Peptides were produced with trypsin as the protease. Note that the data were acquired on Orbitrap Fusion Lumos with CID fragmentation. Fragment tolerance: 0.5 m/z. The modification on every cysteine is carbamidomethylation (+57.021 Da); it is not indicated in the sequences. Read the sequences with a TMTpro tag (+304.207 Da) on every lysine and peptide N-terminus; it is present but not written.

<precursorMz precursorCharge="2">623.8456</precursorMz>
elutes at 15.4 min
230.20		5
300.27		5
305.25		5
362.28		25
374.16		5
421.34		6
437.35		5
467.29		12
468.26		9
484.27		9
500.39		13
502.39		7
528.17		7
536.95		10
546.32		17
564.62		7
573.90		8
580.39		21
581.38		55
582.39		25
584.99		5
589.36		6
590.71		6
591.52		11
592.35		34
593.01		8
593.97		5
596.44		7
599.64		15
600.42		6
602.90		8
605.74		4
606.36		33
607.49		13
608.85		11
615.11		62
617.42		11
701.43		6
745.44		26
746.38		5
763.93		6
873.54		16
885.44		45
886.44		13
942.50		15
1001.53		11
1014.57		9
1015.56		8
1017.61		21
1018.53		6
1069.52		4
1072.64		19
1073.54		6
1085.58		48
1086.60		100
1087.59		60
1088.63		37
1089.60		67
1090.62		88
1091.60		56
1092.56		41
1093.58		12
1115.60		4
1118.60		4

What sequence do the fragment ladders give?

Neutral mass 1245.677 Da (precursor m/z 623.8456, 2+).

Here is the y series, read from the C-terminus and starting from water plus a proton (19.018):
y(n) 374.16: +355.14 = residues left unassigned
y(n) 502.39: +128.23 = Q
y(n) 701.43: +199.04 = a gap that may be A + Q (this step gives no order)
y(n) 885.44: +184.01 = a gap that may be A + L/I, or P + S (this step gives no order)
Last y -> MH+ (whole peptide): 361.24 = G with the terminal +304.21

Here is the b series, read from the N-terminus and starting from a proton (1.007):
b1 362.28: +361.27 = G with the terminal +304.21
b3 546.32: +184.04 = a gap that may be A + L/I, or P + S (this step gives no order)
b4 617.42: +71.10 = A
b5 745.44: +128.02 = Q
b6 873.54: +128.10 = Q
b7 1001.53: +127.99 = Q
b8 1072.64: +71.11 = A
Difference between MH+ less water and the last b ion: 156.03 = R

The steps fix G{184.04}AQQQAR, where a mass stands for residues that they leave open.

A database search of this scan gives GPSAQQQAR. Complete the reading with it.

The gap of 184.04 is PS, calculated 184.085.
Total: 1245.675 Da calculated, 1245.677 Da from the precursor.

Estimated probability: 0.99
Peaks accounted for: 615.11 -> precursor-H2O²⁺; 885.44 -> y8; 745.44 -> b5; 362.28 -> b1; 1072.64 -> b8; 546.32 -> b3; 873.54 -> b6; 886.44 -> y8 iso1; 1001.53 -> b7; 617.42 -> b4; 484.27 -> y4-H2O; 502.39 -> y4; 589.36 -> a4; 1073.54 -> b8 iso1; 701.43 -> y6; 746.38 -> b5 iso1; 374.16 -> y3